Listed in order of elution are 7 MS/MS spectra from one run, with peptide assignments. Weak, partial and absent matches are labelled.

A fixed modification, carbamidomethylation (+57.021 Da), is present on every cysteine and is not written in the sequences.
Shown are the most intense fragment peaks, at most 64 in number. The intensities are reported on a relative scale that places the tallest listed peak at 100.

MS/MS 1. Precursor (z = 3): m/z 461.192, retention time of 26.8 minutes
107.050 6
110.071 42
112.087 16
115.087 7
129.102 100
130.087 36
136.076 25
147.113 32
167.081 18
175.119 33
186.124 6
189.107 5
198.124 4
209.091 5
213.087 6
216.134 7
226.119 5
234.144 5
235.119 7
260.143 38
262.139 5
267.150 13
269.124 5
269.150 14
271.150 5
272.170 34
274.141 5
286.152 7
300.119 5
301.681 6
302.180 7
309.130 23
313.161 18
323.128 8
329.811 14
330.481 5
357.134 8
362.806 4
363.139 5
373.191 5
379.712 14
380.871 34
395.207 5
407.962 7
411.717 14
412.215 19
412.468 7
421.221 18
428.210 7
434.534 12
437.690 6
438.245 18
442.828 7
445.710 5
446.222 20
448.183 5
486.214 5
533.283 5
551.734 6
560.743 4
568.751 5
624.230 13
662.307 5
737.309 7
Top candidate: S(ph)RSPHLDDCSK [50%]; alternatively SRS(ph)PHLDDCSK [50%]
Marked peaks (best match): 110.071 -> H immonium | 112.087 -> R-17 immonium | 129.102 -> y1-18 | 130.087 -> y1-17 | 147.113 -> y1 | 216.134 -> y2-18 | 234.144 -> y2 | 274.141 -> b5-98^2 | 313.161 -> b3-98 | 323.128 -> b5^2 | 437.690 -> y7^2 | 445.710 -> b8-98^2 | 486.214 -> y8^2 | 624.230 -> y5 | 737.309 -> y6

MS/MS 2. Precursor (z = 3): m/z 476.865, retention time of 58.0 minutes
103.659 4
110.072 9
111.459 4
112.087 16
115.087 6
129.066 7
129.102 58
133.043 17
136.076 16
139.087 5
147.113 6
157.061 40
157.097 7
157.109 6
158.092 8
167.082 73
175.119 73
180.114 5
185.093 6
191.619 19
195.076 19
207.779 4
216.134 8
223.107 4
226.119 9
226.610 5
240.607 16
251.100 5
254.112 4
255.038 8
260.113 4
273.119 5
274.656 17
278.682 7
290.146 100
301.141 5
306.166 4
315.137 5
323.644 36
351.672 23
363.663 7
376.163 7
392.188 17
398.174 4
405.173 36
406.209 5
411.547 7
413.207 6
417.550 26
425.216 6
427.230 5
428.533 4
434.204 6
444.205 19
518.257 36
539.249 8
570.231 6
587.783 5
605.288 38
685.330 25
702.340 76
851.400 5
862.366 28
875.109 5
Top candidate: SS(ph)PSKCPSLDDR [70%]; alternatively S(ph)SPSKCPSLDDR [25%]
Marked peaks (best match): 112.087 -> R-17 immonium | 133.043 -> C(cam) immonium | 157.061 -> b2-98 | 157.097 -> int(PS-28) | 157.109 -> y1-18 | 158.092 -> y1-17 | 167.082 -> int(PS-18) | 175.119 -> y1 | 185.093 -> int(PS) | 216.134 -> int(SK) | 254.112 -> b3-98 | 255.038 -> b2 | 273.119 -> y2-17 | 290.146 -> y2 | 315.137 -> b6-98^2 | 351.672 -> y6^2 | 363.663 -> b7-98^2 | 376.163 -> int(SKC) | 392.188 -> y10^3 | 405.173 -> y3 | 444.205 -> p-98^3 | 518.257 -> y4 | 539.249 -> y9^2 | 570.231 -> b10^2 | 587.783 -> y10^2 | 605.288 -> y5 | 702.340 -> y6 | 862.366 -> y7

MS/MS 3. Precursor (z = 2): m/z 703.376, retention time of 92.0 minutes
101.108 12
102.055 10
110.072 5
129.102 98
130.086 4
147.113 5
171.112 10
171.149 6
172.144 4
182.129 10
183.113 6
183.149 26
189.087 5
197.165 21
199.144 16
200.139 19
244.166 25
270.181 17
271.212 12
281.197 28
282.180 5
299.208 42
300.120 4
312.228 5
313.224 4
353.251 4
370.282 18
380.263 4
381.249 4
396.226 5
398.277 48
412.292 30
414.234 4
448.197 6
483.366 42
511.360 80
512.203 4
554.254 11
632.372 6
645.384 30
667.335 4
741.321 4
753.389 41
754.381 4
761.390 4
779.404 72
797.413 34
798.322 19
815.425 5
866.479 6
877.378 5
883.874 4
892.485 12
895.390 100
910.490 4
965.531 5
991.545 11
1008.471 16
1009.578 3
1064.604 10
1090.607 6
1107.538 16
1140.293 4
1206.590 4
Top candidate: KAVVLPGGTATS(ph)PK [50%]; alternatively KAVVLPGGTAT(ph)SPK [40%]; alternatively KAVVLPGGT(ph)ATSPK [5%]
Marked peaks (best match): 101.108 -> a1 | 129.102 -> y1-18 | 130.086 -> y1-17 | 147.113 -> y1 | 171.112 -> int(AV) | 171.149 -> int(VV-28) | 172.144 -> a2 | 182.129 -> b2-18 | 183.113 -> b2-17 | 199.144 -> int(VV) | 200.139 -> b2 | 244.166 -> y2 | 270.181 -> int(AVV) | 271.212 -> a3 | 281.197 -> b3-18 | 282.180 -> b3-17 | 299.208 -> b3 | 312.228 -> int(VVL) | 370.282 -> a4 | 380.263 -> b4-18 | 381.249 -> b4-17 | 398.277 -> b4 | 414.234 -> y4-98 | 448.197 -> y9^2 | 483.366 -> a5 | 511.360 -> b5 | 512.203 -> y4 | 741.321 -> y7 | 797.413 -> y9-98 | 877.378 -> y9-18 | 895.390 -> y9 | 910.490 -> y10-98 | 1008.471 -> y10 | 1009.578 -> y11-98 | 1064.604 -> b12-98 | 1107.538 -> y11 | 1206.590 -> y12

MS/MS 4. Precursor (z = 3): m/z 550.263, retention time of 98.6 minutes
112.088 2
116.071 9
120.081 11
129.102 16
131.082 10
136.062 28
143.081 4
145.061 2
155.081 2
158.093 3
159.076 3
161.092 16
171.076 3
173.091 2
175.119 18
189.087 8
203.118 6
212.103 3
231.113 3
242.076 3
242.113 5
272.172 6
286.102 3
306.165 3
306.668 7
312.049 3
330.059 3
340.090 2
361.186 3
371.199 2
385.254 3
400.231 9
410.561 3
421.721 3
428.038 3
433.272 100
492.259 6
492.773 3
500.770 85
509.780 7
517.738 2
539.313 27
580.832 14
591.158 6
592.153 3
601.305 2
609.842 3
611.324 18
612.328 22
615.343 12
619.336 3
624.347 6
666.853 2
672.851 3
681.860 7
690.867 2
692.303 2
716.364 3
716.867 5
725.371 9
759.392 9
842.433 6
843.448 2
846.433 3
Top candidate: TSDST(ph)PDPQRVPLR [95%]
Chemical formula: C65H110N21O27P
Calculated mass: 1647.7618 Da
Matched intensity: 37%
Bond coverage: 5 of 13
Marked peaks: 112.088 -> R-17 immonium | 158.093 -> y1-17 | 161.092 -> a2 | 171.076 -> b2-18 | 175.119 -> y1 | 189.087 -> b2 | 286.102 -> b3-18 | 385.254 -> y3 | 433.272 -> y7^2 | 539.313 -> y9^2 | 580.832 -> y10-98^2 | 624.347 -> y11-98^2 | 681.860 -> y12-98^2 | 725.371 -> y13-98^2

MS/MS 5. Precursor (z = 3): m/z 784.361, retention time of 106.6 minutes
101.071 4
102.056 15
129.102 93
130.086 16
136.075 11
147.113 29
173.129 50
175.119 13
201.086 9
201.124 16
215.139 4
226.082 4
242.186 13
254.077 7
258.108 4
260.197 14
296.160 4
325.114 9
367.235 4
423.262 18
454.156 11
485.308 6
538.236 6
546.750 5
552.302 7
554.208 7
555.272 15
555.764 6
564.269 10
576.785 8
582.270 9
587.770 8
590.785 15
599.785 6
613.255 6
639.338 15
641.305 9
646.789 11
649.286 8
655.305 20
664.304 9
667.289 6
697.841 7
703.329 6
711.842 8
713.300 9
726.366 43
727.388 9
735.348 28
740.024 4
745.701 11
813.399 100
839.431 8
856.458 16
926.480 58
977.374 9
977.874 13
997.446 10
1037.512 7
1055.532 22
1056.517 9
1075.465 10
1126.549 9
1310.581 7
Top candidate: LKKDNQES(ph)SDAELSSSEYIK [55%]; alternatively LKKDNQESS(ph)DAELSSSEYIK [45%]
Marked peaks (best match): 101.071 -> Q immonium | 102.056 -> E immonium | 129.102 -> y1-18 | 130.086 -> y1-17 | 136.075 -> Y immonium | 147.113 -> y1 | 173.129 -> int(LS-28) | 201.086 -> int(AE) | 201.124 -> int(LS) | 242.186 -> b2 | 258.108 -> int(QE) | 260.197 -> y2 | 423.262 -> y3 | 485.308 -> b4 | 552.302 -> y4 | 555.272 -> y10-17^2 | 564.269 -> b10-98^2 | 599.785 -> b11-98^2 | 613.255 -> b10^2 | 639.338 -> y5 | 664.304 -> b12-98^2 | 713.300 -> b12^2 | 726.366 -> y6 | 813.399 -> y7 | 839.431 -> b7-17 | 856.458 -> b7 | 926.480 -> y8 | 997.446 -> b18-98^2 | 1037.512 -> y9-18 | 1055.532 -> y9 | 1126.549 -> y10

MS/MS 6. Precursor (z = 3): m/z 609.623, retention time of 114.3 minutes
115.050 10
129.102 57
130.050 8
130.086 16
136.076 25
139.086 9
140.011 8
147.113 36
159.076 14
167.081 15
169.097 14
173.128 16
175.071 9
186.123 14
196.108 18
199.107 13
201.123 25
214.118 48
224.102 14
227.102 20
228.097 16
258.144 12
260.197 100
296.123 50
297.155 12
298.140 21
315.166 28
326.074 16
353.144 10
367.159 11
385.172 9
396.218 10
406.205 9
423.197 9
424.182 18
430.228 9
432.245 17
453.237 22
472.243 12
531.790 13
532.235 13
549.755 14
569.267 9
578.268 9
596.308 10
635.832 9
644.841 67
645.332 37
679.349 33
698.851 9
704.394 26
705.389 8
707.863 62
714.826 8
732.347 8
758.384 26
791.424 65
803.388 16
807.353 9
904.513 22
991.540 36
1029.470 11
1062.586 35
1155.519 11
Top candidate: GGVTGS(ph)PEASISGSKGDLK [99%]
Chemical formula: C72H124N21O32P
Calculated mass: 1825.8459 Da
Matched intensity: 68%
Bond coverage: 13 of 18
Marked peaks: 115.050 -> b2 | 129.102 -> y1-18 | 130.086 -> y1-17 | 147.113 -> y1 | 159.076 -> int(TG) | 173.128 -> int(VT-28) | 186.123 -> a3 | 196.108 -> b3-18 | 199.107 -> int(PE-28) | 201.123 -> int(VT) | 214.118 -> b3 | 227.102 -> int(PE) | 258.144 -> int(GVT) | 260.197 -> y2 | 297.155 -> b4-18 | 298.140 -> int(PEA) | 315.166 -> b4 | 326.074 -> int(TGS(ph)) | 385.172 -> int(PEAS) | 396.218 -> y8^2 | 432.245 -> y4 | 531.790 -> y11^2 | 596.308 -> y12^2 | 635.832 -> y13-18^2 | 644.841 -> y13^2 | 679.349 -> y14-98^2 | 704.394 -> y7 | 707.863 -> y15-98^2 | 758.384 -> y16-98^2 | 791.424 -> y8 | 904.513 -> y9 | 991.540 -> y10 | 1062.586 -> y11

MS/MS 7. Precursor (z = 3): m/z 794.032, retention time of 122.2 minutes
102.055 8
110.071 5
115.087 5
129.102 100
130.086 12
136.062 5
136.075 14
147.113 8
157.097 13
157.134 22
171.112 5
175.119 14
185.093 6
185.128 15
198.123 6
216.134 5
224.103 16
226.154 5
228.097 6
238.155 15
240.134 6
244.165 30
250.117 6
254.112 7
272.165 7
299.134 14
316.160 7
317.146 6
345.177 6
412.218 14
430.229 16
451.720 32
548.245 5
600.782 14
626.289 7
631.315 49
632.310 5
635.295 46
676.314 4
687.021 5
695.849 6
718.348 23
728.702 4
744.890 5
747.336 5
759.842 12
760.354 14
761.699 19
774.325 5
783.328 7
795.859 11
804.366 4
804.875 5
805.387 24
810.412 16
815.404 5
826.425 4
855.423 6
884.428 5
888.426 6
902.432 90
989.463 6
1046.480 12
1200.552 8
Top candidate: ALSSAVQASPTS(ph)PGGSPSSPSSGQR [85%]; alternatively ALSSAVQAS(ph)PTSPGGSPSSPSSGQR [10%]
Chemical formula: C93H155N30O41P
Calculated mass: 2379.0704 Da
Matched intensity: 55%
Bond coverage: 11 of 24
Marked peaks (best match): 157.097 -> int(SP-28) | 157.134 -> a2 | 171.112 -> int(AV) | 175.119 -> y1 | 185.093 -> int(SP) | 185.128 -> b2 | 244.165 -> a3 | 299.134 -> int(PGGS) | 316.160 -> y6^2 | 345.177 -> int(SSAV) | 412.218 -> b5-18 | 430.229 -> b5 | 451.720 -> y9^2 | 600.782 -> y13^2 | 631.315 -> y6 | 635.295 -> y14-98^2 | 718.348 -> y7 | 774.325 -> y16-18^2 | 783.328 -> y16^2 | 805.387 -> y8 | 884.428 -> y9-18 | 902.432 -> y9 | 989.463 -> y10 | 1046.480 -> y11 | 1200.552 -> y13

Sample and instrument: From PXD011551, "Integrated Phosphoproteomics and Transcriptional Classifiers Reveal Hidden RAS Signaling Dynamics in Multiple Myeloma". In terms of species, the sample is from Homo sapiens. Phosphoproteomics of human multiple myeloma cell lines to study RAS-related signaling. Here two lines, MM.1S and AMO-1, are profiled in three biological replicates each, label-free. The digestion used trypsin. Instrument used: Q Exactive Plus. Fragmentation used: HCD.